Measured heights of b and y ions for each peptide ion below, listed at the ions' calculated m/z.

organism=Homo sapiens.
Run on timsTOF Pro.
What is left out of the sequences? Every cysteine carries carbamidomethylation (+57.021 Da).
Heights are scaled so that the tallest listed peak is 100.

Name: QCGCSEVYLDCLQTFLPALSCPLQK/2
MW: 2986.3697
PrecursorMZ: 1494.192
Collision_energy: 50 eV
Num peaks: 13
275.171 94 y2
388.255 14 y3
485.308 14 y4
506.149 43 b4
645.339 15 y5
732.371 29 y6
821.292 100 b7
845.455 14 y7
984.355 28 b8
1013.545 35 y9
1126.629 28 y10
1212.466 15 b10
1273.697 42 y11

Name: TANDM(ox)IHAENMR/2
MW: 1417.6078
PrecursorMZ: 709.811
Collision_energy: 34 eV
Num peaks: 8
420.202 51 y3
549.197 35 b5
549.245 96 y4
620.282 54 y5
662.281 76 b6
757.341 32 y6
870.377 51 b8
870.425 100 y7

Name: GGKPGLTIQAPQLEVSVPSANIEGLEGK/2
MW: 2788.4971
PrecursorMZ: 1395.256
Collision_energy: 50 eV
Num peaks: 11
333.177 57 y3
397.219 68 b5
446.261 100 y4
503.282 20 y5
510.303 72 b6
611.351 45 b7
632.325 58 y6
745.409 31 y7
923.531 57 b10
1114.574 52 y11
1528.785 15 y15